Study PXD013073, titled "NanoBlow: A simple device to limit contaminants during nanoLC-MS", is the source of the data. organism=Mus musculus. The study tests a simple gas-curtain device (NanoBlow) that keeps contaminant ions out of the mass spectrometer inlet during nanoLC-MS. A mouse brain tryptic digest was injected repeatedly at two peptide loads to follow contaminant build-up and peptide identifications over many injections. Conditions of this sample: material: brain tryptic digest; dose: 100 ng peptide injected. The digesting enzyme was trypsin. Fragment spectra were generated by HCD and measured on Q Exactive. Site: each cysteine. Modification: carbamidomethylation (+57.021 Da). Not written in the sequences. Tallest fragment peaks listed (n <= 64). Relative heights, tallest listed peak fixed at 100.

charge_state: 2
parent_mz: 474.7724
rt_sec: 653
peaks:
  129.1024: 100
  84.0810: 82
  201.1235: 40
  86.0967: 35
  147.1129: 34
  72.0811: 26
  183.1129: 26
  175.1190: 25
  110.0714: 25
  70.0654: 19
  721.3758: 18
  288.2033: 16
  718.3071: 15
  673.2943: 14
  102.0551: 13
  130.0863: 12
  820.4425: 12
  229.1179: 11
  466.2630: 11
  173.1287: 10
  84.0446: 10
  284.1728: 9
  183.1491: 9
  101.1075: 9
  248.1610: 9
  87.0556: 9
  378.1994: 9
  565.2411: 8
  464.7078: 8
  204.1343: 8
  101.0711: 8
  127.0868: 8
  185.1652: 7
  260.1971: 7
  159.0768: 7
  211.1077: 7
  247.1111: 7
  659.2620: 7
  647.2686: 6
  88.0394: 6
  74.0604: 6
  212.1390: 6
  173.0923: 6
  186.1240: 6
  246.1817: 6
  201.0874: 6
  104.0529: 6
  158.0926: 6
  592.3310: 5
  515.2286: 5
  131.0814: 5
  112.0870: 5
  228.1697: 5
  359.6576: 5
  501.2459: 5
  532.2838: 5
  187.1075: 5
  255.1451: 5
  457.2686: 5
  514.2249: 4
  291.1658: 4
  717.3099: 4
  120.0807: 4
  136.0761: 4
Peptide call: KVETISSGK
Match confidence: almost certain, 99%
Modifications: none
Chemical formula: C40H73N11O15
Calculated mass: 947.5288 Da
Intensity explained: 50%
From protein: G protein-regulated inducer of neurite outgrowth 1 (Gprin1, Q3UNH4)
Position in protein: 193-201
Protein's organism: Mus musculus
Observed mass: 947.530 Da
Peak labels: y1-H2O (129.1024), imm. K-NH3 (84.0810), imm. L/I (86.0967), y1 (147.1129), imm. V (72.0811), y7 (721.3758), imm. E (102.0551), y1-NH3 (130.0863), y8 (820.4425), prec-NH3++ (466.2630), imm. E-H2O (84.0446), a1 (101.1075), y4 (378.1994), y2 (204.1343), imm. T (74.0604), y2-H2O (186.1240), y6 (592.3310), b2 (228.1697), y2-NH3 (187.1075), y3 (291.1658)